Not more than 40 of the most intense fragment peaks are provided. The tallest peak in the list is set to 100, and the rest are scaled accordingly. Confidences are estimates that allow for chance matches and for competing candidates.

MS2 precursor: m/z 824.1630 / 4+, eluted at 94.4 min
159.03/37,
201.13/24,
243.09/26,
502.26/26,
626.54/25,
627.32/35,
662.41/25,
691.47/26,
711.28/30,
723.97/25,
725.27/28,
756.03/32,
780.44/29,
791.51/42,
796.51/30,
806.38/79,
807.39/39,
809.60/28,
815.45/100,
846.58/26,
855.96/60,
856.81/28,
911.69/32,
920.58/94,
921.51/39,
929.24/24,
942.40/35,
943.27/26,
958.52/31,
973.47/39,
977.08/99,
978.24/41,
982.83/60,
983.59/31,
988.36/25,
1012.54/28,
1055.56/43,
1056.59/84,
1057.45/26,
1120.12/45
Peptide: Q(-nh3)LEAEKMELQSALEEAEASLEHEEGKILR
Match confidence: 35%
Measured neutral mass: 3292.623 Da
Assignments: 201.13 y3²⁺; 691.47 y12²⁺; 756.03 y13²⁺; 791.51 y14²⁺; 855.96 y15²⁺; 920.58 y16²⁺; 977.08 y17²⁺; 1012.54 y18²⁺; 1120.12 y20²⁺; 942.40 b8; 1055.56 b9; 943.27 b8 13C

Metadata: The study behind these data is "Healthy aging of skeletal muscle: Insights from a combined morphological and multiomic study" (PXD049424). The sample analysed here came from Homo sapiens. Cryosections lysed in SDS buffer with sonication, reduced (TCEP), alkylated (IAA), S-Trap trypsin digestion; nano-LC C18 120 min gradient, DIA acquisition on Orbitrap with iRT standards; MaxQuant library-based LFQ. Recorded for this sample: material: skeletal muscle biopsy; clinical group: healthy (no neuromuscular disorder); extract: whole tissue protein lysate, tryptic digest. The proteins had been digested by trypsin. Instrument and fragmentation method: Orbitrap Fusion Lumos, HCD. Fragments were measured at unit resolution, so match them within 0.5 m/z.